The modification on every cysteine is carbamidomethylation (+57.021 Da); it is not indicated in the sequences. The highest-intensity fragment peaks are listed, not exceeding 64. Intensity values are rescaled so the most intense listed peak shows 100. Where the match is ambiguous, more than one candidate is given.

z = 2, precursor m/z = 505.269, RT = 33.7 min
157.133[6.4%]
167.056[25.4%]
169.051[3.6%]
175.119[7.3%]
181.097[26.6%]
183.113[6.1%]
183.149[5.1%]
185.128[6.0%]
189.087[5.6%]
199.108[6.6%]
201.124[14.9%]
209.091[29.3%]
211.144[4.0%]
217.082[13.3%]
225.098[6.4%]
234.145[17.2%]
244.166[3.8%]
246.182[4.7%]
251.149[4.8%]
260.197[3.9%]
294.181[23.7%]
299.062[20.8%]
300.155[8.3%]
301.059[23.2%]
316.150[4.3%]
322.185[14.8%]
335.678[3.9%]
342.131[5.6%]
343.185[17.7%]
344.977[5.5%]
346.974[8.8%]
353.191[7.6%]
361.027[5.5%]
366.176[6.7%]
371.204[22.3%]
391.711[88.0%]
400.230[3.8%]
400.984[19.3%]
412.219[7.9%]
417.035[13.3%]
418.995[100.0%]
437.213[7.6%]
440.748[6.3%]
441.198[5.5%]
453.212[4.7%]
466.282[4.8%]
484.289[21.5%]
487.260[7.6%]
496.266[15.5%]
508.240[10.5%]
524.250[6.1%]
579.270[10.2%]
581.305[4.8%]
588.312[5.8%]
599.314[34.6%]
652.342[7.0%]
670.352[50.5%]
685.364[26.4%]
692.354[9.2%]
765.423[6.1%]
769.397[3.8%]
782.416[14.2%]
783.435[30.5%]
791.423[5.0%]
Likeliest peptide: EPLADIHSK
Est. probability: 99%
Backbone bonds with an ion: 7 of 8 | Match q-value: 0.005 | Source protein: Uncharacterized protein aq_2175 (aq_2175, O67924) | Observed mass: 1008.523 Da | Cleavage: one end was not made by the enzyme | Order taken from the database: S8-K9
Annotation: 199.108 a2, 209.091 b2-H2O, 234.145 y2, 300.155 int LAD, 335.678 y6²⁺, 353.191 y3-H2O, 366.176 int DIH, 371.204 y3, 437.213 int ADIH, 440.748 y8²⁺, 453.212 int DIHS, 466.282 y4-H2O, 484.289 y4, 496.266 precursor-H2O²⁺, 508.240 b5-H2O, 581.305 y5-H2O, 599.314 y5, 652.342 y6-H2O, 670.352 y6, 765.423 y7-H2O, 783.435 y7

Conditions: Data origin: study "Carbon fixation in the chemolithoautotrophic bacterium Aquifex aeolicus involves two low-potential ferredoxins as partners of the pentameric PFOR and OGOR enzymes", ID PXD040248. The sample under study is from Aquifex aeolicus. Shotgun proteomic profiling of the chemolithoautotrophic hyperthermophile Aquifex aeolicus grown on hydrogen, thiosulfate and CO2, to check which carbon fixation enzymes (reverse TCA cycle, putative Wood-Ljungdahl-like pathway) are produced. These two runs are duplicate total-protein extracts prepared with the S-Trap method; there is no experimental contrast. Conditions of this sample: strain: VF5; material: cells; medium: SME mineral medium with thiosulfate under H2/CO2; time: late exponential phase; extract: total protein extract (5% SDS), S-Trap digestion. The peptides result from digestion with trypsin. Fragment spectra were generated by HCD and measured on Q Exactive.